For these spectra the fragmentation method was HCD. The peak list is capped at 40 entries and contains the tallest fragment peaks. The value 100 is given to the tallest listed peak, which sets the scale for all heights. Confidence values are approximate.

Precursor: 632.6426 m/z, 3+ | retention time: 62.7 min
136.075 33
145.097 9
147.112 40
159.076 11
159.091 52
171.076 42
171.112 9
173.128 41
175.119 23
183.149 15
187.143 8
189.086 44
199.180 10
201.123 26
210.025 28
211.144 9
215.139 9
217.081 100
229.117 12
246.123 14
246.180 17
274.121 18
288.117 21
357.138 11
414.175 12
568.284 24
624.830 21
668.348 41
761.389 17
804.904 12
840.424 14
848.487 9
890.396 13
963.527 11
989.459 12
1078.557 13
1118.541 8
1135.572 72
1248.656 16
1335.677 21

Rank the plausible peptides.
TDASWSIGDDNFNKVVK, probability 99%

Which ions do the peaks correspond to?
147.11 y1, 246.18 y2, 173.13 y3²⁺, 848.49 y7, 963.53 y8, 1078.56 y9, 1135.57 y10, 568.28 y10²⁺, 1248.66 y11, 624.83 y11²⁺, 1335.68 y12, 668.35 y12²⁺, 761.39 y13²⁺, 804.90 y14²⁺, 840.42 y15²⁺, 217.08 b2, 288.12 b3, 1118.54 y10-NH3, 357.14 b4-H2O, 189.09 a2, 159.08 internal-AS, 171.11 internal-IG, 201.12 internal-SI, 246.12 internal-SW-CO, 274.12 internal-SW, 159.09 immonium W

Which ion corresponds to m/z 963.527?
At m/z 963.527 the ion is y8, which denotes the last 8 residues (DNFNKVVK), charge 1+.

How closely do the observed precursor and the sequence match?
Error in ppm: -0.1 (calculated m/z 632.6426).